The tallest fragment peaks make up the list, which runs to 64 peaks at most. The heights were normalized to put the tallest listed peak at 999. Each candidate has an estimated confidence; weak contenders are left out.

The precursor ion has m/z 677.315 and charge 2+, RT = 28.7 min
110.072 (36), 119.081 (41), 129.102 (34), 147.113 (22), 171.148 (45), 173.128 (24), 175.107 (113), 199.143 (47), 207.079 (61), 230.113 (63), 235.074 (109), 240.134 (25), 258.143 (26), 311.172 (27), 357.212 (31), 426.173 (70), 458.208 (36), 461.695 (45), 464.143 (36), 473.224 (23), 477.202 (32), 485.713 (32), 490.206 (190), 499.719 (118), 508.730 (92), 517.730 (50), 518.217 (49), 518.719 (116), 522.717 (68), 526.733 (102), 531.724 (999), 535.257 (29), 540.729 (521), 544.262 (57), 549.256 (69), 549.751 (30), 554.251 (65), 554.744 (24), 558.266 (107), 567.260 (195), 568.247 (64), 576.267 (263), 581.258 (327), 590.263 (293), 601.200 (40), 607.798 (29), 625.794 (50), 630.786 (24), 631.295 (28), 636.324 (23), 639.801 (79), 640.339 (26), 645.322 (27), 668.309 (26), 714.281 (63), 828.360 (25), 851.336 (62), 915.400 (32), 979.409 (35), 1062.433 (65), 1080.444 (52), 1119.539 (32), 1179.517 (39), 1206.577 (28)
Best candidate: M(ox)SGGDHIHAGTVVG
Estimated probability: 0.99
Modifications: oxidation on M1; Theoretical neutral mass: 1352.6143 Da; Explained intensity: 65%; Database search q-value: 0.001; Source protein: Ribulose bisphosphate carboxylase large chain (rbcL, P06292); Observed mass: 1352.615 Da; Stretches of unproven order: G3-D5
Matched peaks: H immonium 110.072, internal VV-CO 171.148, y2 175.107, internal VV 199.143, a2 207.079, internal AGT 230.113, b2 235.074, internal GTV-H2O 240.134, internal GTV 258.143, y4-H2O 357.212, b8 2+ 426.173, b9 2+ 461.695, b5 464.143, b10 2+ 490.206, b11-H2O 2+ 531.724, b11 2+ 540.729, b12-H2O 2+ 581.258, b12 2+ 590.263, b6 601.200, b13-H2O 2+ 630.786, b13 2+ 639.801, y7 640.339, parent-H2O 2+ 668.309, b7 714.281, b8 851.336, b10-CH4SO 915.400, b10 979.409, b11-H2O 1062.433, b11 1080.444, y12 1119.539, b12 1179.517, y13 1206.577

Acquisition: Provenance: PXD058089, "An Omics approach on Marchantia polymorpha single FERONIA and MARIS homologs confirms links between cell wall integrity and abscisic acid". The sample comes from Marchantia polymorpha. Sample conditions: run type: fraction series; material: thallus with rhizoids; pooled conditions: Tak-1, Tak-2, Mpfer-1, Mpmri-1; extract: strong cation exchange fractionation; fraction: SCX fraction 7. Digestion enzyme: trypsin. The spectra come from Q Exactive Plus, and fragmentation was by HCD.